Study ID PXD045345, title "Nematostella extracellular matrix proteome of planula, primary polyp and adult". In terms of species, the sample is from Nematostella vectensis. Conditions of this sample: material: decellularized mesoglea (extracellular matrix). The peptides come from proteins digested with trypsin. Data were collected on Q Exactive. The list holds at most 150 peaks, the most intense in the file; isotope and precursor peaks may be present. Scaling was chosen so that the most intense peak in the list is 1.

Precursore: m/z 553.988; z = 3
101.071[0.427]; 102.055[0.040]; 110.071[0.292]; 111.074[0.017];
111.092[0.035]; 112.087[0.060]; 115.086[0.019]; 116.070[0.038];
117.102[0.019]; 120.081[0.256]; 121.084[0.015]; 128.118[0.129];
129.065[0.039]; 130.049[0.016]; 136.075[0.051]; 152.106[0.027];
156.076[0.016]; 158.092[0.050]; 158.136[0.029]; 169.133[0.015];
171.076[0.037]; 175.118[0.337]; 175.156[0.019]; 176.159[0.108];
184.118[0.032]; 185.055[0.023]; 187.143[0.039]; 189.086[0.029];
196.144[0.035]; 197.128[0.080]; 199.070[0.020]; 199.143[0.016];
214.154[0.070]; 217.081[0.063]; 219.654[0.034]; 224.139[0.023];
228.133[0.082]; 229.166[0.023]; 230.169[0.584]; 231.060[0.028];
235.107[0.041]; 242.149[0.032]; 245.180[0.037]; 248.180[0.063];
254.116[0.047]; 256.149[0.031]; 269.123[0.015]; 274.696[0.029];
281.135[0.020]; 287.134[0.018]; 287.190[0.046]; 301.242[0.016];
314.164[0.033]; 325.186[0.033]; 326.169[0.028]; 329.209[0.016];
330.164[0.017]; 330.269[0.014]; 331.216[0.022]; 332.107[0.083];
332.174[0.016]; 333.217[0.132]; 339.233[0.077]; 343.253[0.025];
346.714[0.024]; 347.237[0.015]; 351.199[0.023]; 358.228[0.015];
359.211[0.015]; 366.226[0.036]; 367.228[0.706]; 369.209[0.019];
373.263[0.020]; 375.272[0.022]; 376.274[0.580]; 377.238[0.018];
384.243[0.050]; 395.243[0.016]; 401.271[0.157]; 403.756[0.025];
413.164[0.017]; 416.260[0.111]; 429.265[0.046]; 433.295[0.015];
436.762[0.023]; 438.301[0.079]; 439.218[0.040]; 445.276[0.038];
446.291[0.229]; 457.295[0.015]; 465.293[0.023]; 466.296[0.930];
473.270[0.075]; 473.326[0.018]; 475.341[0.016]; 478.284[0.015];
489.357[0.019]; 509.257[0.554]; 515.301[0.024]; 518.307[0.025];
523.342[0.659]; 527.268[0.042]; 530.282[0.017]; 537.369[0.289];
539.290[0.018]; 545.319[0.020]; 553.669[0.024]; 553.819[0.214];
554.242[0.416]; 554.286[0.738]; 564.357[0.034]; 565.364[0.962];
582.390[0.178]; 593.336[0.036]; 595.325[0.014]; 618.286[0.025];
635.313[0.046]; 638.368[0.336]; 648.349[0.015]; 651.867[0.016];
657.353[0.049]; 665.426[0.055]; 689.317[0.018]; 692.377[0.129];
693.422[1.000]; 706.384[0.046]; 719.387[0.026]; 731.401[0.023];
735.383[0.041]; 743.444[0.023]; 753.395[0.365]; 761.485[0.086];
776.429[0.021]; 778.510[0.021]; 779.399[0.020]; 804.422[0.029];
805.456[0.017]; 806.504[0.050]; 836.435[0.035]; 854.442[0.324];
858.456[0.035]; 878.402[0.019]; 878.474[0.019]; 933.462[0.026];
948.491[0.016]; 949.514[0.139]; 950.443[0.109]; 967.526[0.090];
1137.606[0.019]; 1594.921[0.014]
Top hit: (tmt)-HVVQLTDDFK(tmt) - high, 99%
Mods: a TMT 6/10/11-plex tag on the N-terminus and a TMT 6/10/11-plex tag on K10; Monoisotopic mass: 1658.9398 Da; Share of listed intensity explained: 59%; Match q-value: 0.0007; Protein match: non-specific serine/threonine protein kinase (NEMVEDRAFT_v1g114224, A7SDE5); Measured neutral mass: 1658.942 Da
Fragment annotation: 693.422 (b4), 565.364 (b3), 466.296 (b2), 367.228 (b1), 523.342 (y2), 230.169 (tag ion), 376.274 (y1), 101.071 (imm Q), 753.395 (y4), 638.368 (y3), 854.442 (y5), 110.071 (imm H), 537.369 (a3), 120.081 (imm F), 949.514 (y6-H2O), 967.526 (y6), 332.107 (internal TDD), 228.133 (internal VQ), 438.301 (a2), 339.233 (a1), 214.154 (internal QL-CO), 217.081 (internal TD), 665.426 (a4), 806.504 (b5), 735.383 (y4-H2O), 445.276 (b6-H2O^2+), 836.435 (y5-H2O), 242.149 (internal QL), 184.118 (b1^2+), 189.086 (internal TD-CO), 231.060 (internal DD), 403.756 (b5^2+), 778.510 (a5), 199.070 (internal TD-H2O), 1137.606 (b8), 539.290 (y7-H2O^2+), 330.164 (internal LTD), 111.074 (imm H isotope), 395.243 (b5-NH3^2+), 199.143 (internal VV), 121.084 (imm F isotope)